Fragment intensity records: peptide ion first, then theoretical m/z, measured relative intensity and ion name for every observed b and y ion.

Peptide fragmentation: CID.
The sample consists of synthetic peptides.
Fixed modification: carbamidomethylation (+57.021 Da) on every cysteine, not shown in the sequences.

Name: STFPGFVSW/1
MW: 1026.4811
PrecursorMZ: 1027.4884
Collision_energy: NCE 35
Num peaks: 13
292.129 1 y2
336.155 1 b3
391.198 1 y3
433.208 1 b4
490.230 1 b5
538.266 1 y4
595.287 1 y5
637.298 7 b6
692.340 100 y6
736.366 23 b7
823.398 8 b8
839.409 23 y7
940.456 1 y8

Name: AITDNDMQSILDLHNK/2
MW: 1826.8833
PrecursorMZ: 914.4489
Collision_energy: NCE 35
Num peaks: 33
261.156 6 y2
286.176 5 b3
398.215 18 y3
401.203 4 b4
470.267 4 y8++
511.299 44 y4
515.246 6 b5
534.296 2 y9++
626.326 55 y5
630.273 18 b6
714.351 27 y12++
739.410 70 y6
761.313 9 b7
771.865 29 y13++
784.375 6 b14++
822.388 100 y14++
841.396 6 b15++
852.494 41 y7
889.372 17 b8
939.526 64 y8
976.404 12 b9
1067.584 36 y9
1089.488 14 b10
1198.625 52 y10
1202.572 11 b11
1313.652 17 y11
1317.599 20 b12
1427.695 14 y12
1430.683 11 b13
1542.722 6 y13
1567.742 29 b14
1643.769 8 y14
1681.785 4 b15

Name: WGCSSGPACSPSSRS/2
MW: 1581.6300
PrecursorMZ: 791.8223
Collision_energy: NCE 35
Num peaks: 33
244.108 3 b2
262.151 3 y2
349.183 5 y3
404.139 19 b3
426.187 1 y8++
436.215 7 y4
474.714 5 y9++
491.171 4 b4
503.225 3 y10++
533.268 91 y5
546.741 2 y11++
578.203 6 b5
590.257 6 y12++
620.300 99 y6
635.224 8 b6
670.272 35 y13++
698.783 11 y14++
732.277 2 b7
739.301 45 b14++
780.331 39 y7
803.314 5 b8
851.368 8 y8
948.420 100 y9
963.345 18 b9
1005.442 100 y10
1050.377 18 b10
1092.474 48 y11
1147.430 2 b11
1179.506 39 y12
1234.462 2 b12
1321.494 2 b13
1339.536 5 y13
1396.558 5 y14

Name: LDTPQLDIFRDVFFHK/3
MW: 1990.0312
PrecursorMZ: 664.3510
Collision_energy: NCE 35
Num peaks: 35
216.124 1 y3++
229.118 4 b2
284.172 1 y2
330.166 6 b3
339.192 1 y5++
396.706 1 y6++
427.219 1 b4
431.240 1 y3
474.756 1 y7++
555.277 32 b5
578.309 3 y4
600.325 2 b10++
604.832 6 y9++
662.346 1 y10++
668.361 1 b6
677.377 1 y5
707.372 1 b12++
718.888 6 y11++
780.906 1 b13++
782.917 10 y12++
783.388 10 b7
792.404 1 y6
831.444 100 y13++
854.441 1 b14++
881.967 57 y14++
896.472 1 b8
922.970 5 b15++
939.481 15 y15++
948.505 1 y7
1043.541 1 b9
1095.573 1 y8
1199.642 1 b10
1208.657 1 y9
1314.669 1 b11
1413.737 1 b12

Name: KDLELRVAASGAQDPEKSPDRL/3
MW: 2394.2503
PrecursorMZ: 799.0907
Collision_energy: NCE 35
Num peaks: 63
244.129 2 b2
288.203 15 y2
294.161 1 y5++
300.174 1 b5++
357.213 2 b3
358.208 5 y6++
378.224 1 b6++
403.230 2 y3
422.730 1 y7++
427.758 1 b7++
463.277 3 b8++
471.256 48 y8++
486.256 3 b4
498.795 2 b9++
500.283 24 y4
528.770 6 y9++
542.311 3 b10++
570.822 6 b11++
587.315 45 y5
592.799 3 y10++
599.340 3 b5
606.341 9 b12++
628.318 4 y11++
656.828 6 y12++
670.370 12 b13++
700.344 7 y13++
715.410 43 y6
727.884 77 b14++
735.863 6 y14++
755.441 28 b6
771.381 4 y15++
776.410 3 b15++
820.916 2 y16++
840.931 11 b16++
844.452 12 y7
854.509 6 b7
898.966 3 y17++
904.979 12 b17++
925.547 11 b8
941.505 100 y8
948.495 9 b18++
955.508 18 y18++
996.584 10 b9
1020.029 7 y19++
1054.535 44 b20++
1056.532 14 y9
1076.572 20 y20++
1083.616 6 b10
1132.585 1 b21++
1134.085 15 y21++
1140.637 4 b11
1184.591 5 y10
1211.674 25 b12
1255.628 1 y11
1312.649 2 y12
1339.733 8 b13
1399.681 1 y13
1454.760 47 b14
1470.718 1 y14
1541.755 1 y15
1640.824 1 y16
1680.855 2 b16
1895.982 1 b18

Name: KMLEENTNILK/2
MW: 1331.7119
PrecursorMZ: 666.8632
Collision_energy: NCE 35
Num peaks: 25
260.143 17 b2
260.197 17 y2
316.160 1 b5++
373.181 8 b6++
373.227 8 b3
373.281 8 y3
416.232 1 y7++
480.726 3 b8++
480.753 3 y8++
487.324 7 y4
502.269 9 b4
537.268 12 b9++
537.295 12 y9++
588.372 18 y5
631.312 11 b5
702.414 17 y6
745.355 6 b6
831.457 32 y7
846.403 4 b7
960.445 51 b8
960.500 51 y8
1073.530 100 b9
1073.584 100 y9
1186.614 35 b10
1204.624 56 y10

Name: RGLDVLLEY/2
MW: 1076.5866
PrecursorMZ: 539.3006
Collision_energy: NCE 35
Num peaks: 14
182.081 29 y1
214.130 1 b2
311.124 26 y2
327.214 2 b3
327.700 2 b6++
384.242 22 b7++
424.208 14 y3
442.241 11 b4
448.764 78 b8++
636.360 1 y5
654.393 33 b6
751.387 1 y6
767.477 85 b7
896.520 100 b8

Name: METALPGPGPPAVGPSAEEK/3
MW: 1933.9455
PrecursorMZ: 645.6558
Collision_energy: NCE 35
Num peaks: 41
203.103 1 y3++
261.090 2 b2
276.155 1 y2
282.137 1 y5++
330.664 1 y6++
359.174 2 y7++
362.138 1 b3
405.198 1 y3
408.709 2 y8++
433.175 2 b4
444.227 1 y9++
476.235 1 y4
492.753 1 y10++
541.280 7 y11++
546.259 24 b5
563.267 1 y5
569.791 1 y12++
618.317 6 y13++
660.320 4 y6
695.354 100 y15++
700.333 3 b7
717.341 9 y7
751.896 8 y16++
787.415 4 y17++
797.386 1 b8
816.410 4 y8
837.938 14 y18++
854.408 2 b9
887.447 2 y9
902.460 2 y19++
951.460 1 b10
984.500 2 y10
1048.513 1 b11
1081.552 1 y11
1119.550 1 b12
1138.574 1 y12
1218.619 1 b13
1235.627 1 y13
1275.640 1 b14
1292.648 1 y14
1389.701 1 y15

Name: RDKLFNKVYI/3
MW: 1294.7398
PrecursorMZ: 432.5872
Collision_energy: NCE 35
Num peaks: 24
132.102 9 y1
200.619 1 b3++
257.161 10 b4++
272.135 13 b2
295.165 26 y2
330.695 9 b5++
392.224 2 y6++
394.234 1 y3
400.230 24 b3
448.766 1 y7++
451.764 29 b7++
501.298 57 b8++
513.314 10 b4
522.329 4 y4
570.327 2 y9++
582.830 100 b9++
636.372 15 y5
660.383 2 b5
774.426 2 b6
783.440 9 y6
896.524 1 y7
902.521 2 b7
1001.589 1 b8
1024.619 1 y8

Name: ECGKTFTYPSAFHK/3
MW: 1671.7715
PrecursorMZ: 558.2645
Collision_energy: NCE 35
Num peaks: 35
216.124 1 y3++
238.102 1 b4++
251.642 1 y4++
284.172 1 y2
288.626 1 b5++
290.081 1 b2
295.158 1 y5++
343.685 49 y6++
347.102 1 b3
362.160 1 b6++
412.684 1 b7++
425.216 13 y7++
431.240 3 y3
475.197 3 b4
494.216 6 b8++
502.277 5 y4
542.742 2 b9++
549.274 5 y9++
576.245 1 b5
586.258 1 b10++
589.309 33 y5
599.798 4 y10++
663.846 1 y11++
686.362 100 y6
692.356 16 y12++
695.311 1 b12++
723.313 1 b6
763.840 3 b13++
772.372 2 y13++
824.361 3 b7
849.425 5 y7
950.473 1 y8
987.424 6 b8
1198.589 1 y10
1242.546 1 b11

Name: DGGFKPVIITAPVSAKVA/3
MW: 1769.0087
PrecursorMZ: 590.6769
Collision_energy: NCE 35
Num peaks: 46
173.056 1 b2
189.123 2 y2
230.077 1 b3
238.147 1 y5++
253.124 1 b5++
317.218 3 y3
336.208 24 y7++
351.184 1 b7++
371.727 5 y8++
377.146 1 b4
388.255 4 y4
407.727 1 b8++
422.250 4 y9++
464.269 8 b9++
475.287 11 y5
478.792 3 y10++
505.241 2 b5
514.792 15 b10++
535.334 1 y11++
550.311 25 b11++
574.356 3 y6
598.837 2 b12++
602.293 1 b6
633.395 1 y13++
648.372 16 b13++
671.409 100 y7
691.888 4 b14++
701.362 2 b7
727.406 7 b15++
742.446 5 y8
770.977 1 y15++
791.454 47 b16++
799.487 1 y16++
814.446 8 b8
840.988 60 b17++
843.493 6 y9
927.530 5 b9
956.578 1 y10
1028.578 2 b10
1069.662 1 y11
1099.615 9 b11
1168.730 1 y12
1196.667 1 b12
1295.736 1 b13
1382.768 1 b14
1453.805 1 b15

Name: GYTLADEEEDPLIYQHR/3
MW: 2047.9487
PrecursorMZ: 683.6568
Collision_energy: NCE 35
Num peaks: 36
220.622 1 y3++
221.092 2 b2
302.154 1 y4++
312.178 1 y2
322.140 7 b3
358.696 1 y5++
415.238 1 y6++
435.224 3 b4
440.236 1 y3
463.764 9 y7++
506.261 5 b5
521.277 3 y8++
585.799 6 y9++
603.300 6 y4
621.288 2 b6
650.320 10 y10++
714.841 17 y11++
716.384 4 y5
750.330 1 b7
772.355 60 y12++
807.873 100 y13++
829.468 1 y6
864.415 38 y14++
879.373 1 b8
914.939 41 y15++
926.521 8 y7
937.926 1 b16++
996.471 1 y16++
1008.416 1 b9
1041.548 1 y8
1123.443 1 b10
1170.590 1 y9
1220.495 1 b11
1333.579 1 b12
1428.675 1 y11
1446.663 1 b13

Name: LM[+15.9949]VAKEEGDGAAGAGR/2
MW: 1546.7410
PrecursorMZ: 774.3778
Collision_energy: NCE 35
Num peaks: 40
232.140 1 y2
261.127 8 b2
303.178 1 y3
360.195 16 b3
360.199 16 y4
430.696 1 y10++
431.232 16 b4
431.236 16 y5
495.218 3 y11++
495.234 3 b9++
502.273 4 y6
523.745 1 b10++
559.263 96 b11++
559.265 96 y12++
559.295 96 y7
559.327 96 b5
594.782 15 b12++
594.784 15 y13++
644.318 26 y14++
658.811 1 b14++
674.322 7 y8
687.322 2 b15++
688.370 9 b6
717.836 10 y15++
731.343 36 y9
817.412 11 b7
860.386 37 y10
874.434 2 b8
989.428 100 y11
989.461 100 b9
1046.482 2 b10
1117.519 36 b11
1117.523 36 y12
1188.557 27 b12
1188.560 27 y13
1245.578 1 b13
1287.629 12 y14
1316.615 2 b14
1373.637 1 b15
1434.664 1 y15

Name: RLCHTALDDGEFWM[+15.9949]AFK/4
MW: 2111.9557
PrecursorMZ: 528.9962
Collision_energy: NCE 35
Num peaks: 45
183.113 1 y3++
223.448 1 b5+++
247.127 1 b6+++
256.630 1 y4++
270.192 1 b2
284.145 1 b4++
294.181 6 y2
323.164 1 b8+++
334.668 2 b5++
349.670 8 y5++
365.218 5 y3
370.187 11 b6++
380.514 2 b10+++
423.204 27 y6++
423.528 31 b11+++
426.729 7 b7++
430.223 2 b3
472.551 9 b12+++
484.243 10 b8++
487.726 3 y7++
512.254 25 y4
516.236 3 y8++
541.756 11 b9++
567.282 2 b4
570.267 11 b10++
583.589 25 b14+++
615.264 1 y15+++
631.263 3 y10++
634.788 100 b11++
656.291 14 b16+++
668.330 2 b5
698.333 31 y5
708.322 26 b12++
723.324 1 y12++
739.367 1 b6
801.362 4 b13++
842.377 1 y14++
845.401 13 y6
852.451 1 b7
874.880 2 b14++
910.398 13 b15++
922.393 1 y15++
974.444 1 y7
1082.505 1 b9
1415.637 1 b12